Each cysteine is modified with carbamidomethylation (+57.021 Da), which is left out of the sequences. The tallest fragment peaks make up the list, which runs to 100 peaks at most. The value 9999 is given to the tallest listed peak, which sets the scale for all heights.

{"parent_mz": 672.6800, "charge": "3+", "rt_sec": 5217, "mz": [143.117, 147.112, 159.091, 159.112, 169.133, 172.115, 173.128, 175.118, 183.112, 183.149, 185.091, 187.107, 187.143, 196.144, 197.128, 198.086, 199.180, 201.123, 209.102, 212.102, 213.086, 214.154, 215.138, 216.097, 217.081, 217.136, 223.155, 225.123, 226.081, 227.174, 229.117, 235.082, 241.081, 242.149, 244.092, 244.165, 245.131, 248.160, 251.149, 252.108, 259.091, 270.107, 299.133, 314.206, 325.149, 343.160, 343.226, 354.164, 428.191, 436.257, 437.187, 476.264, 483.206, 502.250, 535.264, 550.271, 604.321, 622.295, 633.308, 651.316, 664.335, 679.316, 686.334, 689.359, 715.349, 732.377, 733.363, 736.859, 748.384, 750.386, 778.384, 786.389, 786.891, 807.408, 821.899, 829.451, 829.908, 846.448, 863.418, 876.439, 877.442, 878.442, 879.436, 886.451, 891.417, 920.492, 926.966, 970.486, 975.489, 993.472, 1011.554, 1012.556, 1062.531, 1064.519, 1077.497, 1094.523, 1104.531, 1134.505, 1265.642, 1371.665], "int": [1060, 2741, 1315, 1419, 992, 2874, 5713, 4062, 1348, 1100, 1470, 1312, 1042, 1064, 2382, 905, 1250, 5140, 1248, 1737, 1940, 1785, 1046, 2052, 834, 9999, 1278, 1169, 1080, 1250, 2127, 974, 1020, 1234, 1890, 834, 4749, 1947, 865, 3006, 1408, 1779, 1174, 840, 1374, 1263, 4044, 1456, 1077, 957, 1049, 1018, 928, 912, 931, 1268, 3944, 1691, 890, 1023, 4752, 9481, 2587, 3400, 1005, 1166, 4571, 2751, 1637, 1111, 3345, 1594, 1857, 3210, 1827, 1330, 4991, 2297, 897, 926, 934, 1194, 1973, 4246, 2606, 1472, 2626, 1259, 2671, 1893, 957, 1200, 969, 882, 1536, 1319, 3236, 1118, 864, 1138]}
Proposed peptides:
#1 MLLSVTPNVRPDADQMTK, probability 90%
Modified residues: none
Theoretical neutral mass: 2015.0180 Da
Share of listed intensity explained: 22%
Backbone bonds with an ion: 7 of 17
Taxon: Sparus aurata
Observed mass: 2015.018 Da
Interpreted peaks: {"147.112": "y1", "217.136": "a2", "245.131": "b2", "248.160": "y2", "314.206": "internal-LLS", "686.334": "y12++", "689.359": "b13-NH3++", "736.859": "y13++", "786.389": "y14++", "786.891": "y14++ M+1", "829.908": "y15++", "877.442": "y16-H2O++", "886.451": "y16++", "1371.665": "y12"}

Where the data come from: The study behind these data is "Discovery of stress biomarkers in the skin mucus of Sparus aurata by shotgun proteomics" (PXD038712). The material is from Sparus aurata. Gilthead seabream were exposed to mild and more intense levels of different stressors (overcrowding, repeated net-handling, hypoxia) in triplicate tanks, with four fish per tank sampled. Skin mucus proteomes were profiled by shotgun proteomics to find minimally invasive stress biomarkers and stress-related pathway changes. Sample conditions: material: skin mucus; treatment: hypoxia. The sample was digested using trypsin. Which instrument? Q Exactive.